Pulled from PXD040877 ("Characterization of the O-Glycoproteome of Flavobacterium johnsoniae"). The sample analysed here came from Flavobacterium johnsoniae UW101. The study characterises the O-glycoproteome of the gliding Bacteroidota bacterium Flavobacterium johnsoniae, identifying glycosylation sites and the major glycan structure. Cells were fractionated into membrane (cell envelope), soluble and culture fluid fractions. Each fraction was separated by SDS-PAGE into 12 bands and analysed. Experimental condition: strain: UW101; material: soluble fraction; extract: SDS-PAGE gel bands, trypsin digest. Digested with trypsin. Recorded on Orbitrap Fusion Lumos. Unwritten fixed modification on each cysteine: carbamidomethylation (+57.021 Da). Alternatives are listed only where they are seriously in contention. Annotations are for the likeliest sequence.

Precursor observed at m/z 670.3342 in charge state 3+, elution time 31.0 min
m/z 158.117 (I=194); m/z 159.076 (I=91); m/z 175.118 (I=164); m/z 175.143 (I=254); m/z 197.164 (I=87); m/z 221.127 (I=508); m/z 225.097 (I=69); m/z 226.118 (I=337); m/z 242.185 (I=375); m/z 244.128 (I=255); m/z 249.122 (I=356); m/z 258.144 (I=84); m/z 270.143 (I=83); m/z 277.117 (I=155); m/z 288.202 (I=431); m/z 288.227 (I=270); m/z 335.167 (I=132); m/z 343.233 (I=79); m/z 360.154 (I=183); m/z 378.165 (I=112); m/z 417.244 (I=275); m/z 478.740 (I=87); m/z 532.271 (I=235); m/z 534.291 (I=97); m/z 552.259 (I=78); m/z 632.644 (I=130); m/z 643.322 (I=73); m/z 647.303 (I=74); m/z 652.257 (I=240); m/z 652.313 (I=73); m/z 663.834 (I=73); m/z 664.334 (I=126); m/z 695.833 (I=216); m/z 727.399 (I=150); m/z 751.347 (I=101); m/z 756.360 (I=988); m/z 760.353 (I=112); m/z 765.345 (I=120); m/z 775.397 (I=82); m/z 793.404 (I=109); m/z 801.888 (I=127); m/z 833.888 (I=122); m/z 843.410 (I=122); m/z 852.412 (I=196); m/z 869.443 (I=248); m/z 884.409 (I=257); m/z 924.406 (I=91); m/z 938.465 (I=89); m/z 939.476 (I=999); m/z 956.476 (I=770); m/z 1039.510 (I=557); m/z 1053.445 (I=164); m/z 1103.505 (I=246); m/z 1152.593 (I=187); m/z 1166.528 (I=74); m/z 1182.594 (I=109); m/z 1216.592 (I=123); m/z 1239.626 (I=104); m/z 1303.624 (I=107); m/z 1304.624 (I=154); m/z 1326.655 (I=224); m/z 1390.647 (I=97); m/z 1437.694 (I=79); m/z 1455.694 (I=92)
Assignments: y1 (175.118), int(TF-CO) (221.127), int(SH) (225.097), b2 (242.185), int(TF) (249.122), int(FE) (277.117), y2 (288.202), y5++ (335.167), b3 (343.233), int(TFE-H2O) (360.154), int(TFE) (378.165), y3 (417.244), y8++ (478.740), y4 (532.271), y9++ (552.259), y16+++ (632.644), y11++ (652.313), y12-CH4SO++ (663.834), parent-H2O+++ (664.334), y12++ (695.833), y13-H2O++ (751.347), y6 (756.360), y13++ (760.353), b7-H2O (775.397), b7 (793.404), y14-CH4SO++ (801.888), y14++ (833.888), y7-NH3 (852.412), y7 (869.443), y15++ (884.409), y8-H2O (938.465), y8 (956.476), y9-CH4SO (1039.510), y9 (1103.505), y10-CH4SO (1152.593), y10 (1216.592), y11-CH4SO (1239.626), y11 (1303.624), y11 13C (1304.624), y12-CH4SO (1326.655), y12 (1390.647), y13-CH4SO (1455.694)
Proposed peptide: IKTFESSLM(ox)SLSHDELR [secure, 99%]
PTMs: oxidation on M9 | Intensity explained: 69% | Backbone bonds with an ion: 16 of 16 | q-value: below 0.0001 | Protein match: Protein translocase subunit SecA (secA, A5F9W6) | Residues: 30-46 | Protein's organism: Flavobacterium johnsoniae